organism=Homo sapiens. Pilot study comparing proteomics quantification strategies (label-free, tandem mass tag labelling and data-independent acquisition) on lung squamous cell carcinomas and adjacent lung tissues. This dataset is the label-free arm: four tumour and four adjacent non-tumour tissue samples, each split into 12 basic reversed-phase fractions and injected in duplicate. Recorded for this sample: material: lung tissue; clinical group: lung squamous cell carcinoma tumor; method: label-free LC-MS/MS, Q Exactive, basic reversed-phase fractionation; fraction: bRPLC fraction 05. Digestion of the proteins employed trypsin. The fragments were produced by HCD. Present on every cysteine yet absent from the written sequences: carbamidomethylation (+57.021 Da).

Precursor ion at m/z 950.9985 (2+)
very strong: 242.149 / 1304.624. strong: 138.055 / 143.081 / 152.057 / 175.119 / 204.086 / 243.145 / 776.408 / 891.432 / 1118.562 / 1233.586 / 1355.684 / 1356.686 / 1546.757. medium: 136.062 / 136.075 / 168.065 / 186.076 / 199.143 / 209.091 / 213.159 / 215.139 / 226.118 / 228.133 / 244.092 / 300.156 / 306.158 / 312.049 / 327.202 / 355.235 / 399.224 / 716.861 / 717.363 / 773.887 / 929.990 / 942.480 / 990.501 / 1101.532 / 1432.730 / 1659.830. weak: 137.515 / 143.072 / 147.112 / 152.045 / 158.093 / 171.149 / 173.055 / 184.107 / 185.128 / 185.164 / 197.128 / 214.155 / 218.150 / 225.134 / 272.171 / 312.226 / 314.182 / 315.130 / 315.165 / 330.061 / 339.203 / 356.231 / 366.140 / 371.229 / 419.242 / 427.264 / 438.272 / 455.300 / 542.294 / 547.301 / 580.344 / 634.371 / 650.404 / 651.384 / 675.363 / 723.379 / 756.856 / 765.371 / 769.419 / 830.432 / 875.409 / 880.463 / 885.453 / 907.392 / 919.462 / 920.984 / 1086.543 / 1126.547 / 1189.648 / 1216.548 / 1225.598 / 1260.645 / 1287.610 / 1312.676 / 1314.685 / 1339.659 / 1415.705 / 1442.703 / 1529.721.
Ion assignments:
175.119 → y1 +R
306.158 → y2 +M
419.242 → y3 +L
547.301 → y4 +Q
675.363 → y5 +Q
776.408 → y6 +T
891.432 → y7 +D
990.501 → y8 +V
1118.562 → y9 +Q
1233.586 → y10 +D
1304.624 → y11 +A
1432.730 → y12 +K
716.861 → y12^2
1546.757 → y13 +N
773.887 → y13^2
1659.830 → y14 +L
830.432 → y14^2
143.081 → b1 +[Carbamyl]-V
242.149 → b2 +V
355.235 → b3 +L
158.093 → y1-NH3
1101.532 → y9-NH3
1216.548 → y10-NH3
1287.610 → y11-NH3
1415.705 → y12-NH3
1529.721 → y13-NH3
765.371 → y13-NH3^2
580.344 → b5-NH3
650.404 → b6-H2O
651.384 → b6-NH3
214.155 → a2
942.480 → precursor-NH3^2
185.164 → int. VL-CO
213.159 → int. VL
228.133 → int. LN
243.145 → int. NK
244.092 → int. DQ
314.182 → int. NKA
315.130 → int. ADQ
315.165 → int. KAD
327.202 → int. VLN
356.231 → int. LNK
427.264 → int. LNKA
455.300 → int. VLNK
717.363 → y12^2 iso1
Suggested sequence: [Carbamyl]-VVLNKADQVDTQQLMR (confidence 99%)
Formula: C79H137N25O27S | Theoretical neutral mass: 1899.9836 Da | Precursor error: -0.6 ppm | Intensity explained: 61% | Bond coverage: 15 of 15 | Species: Homo sapiens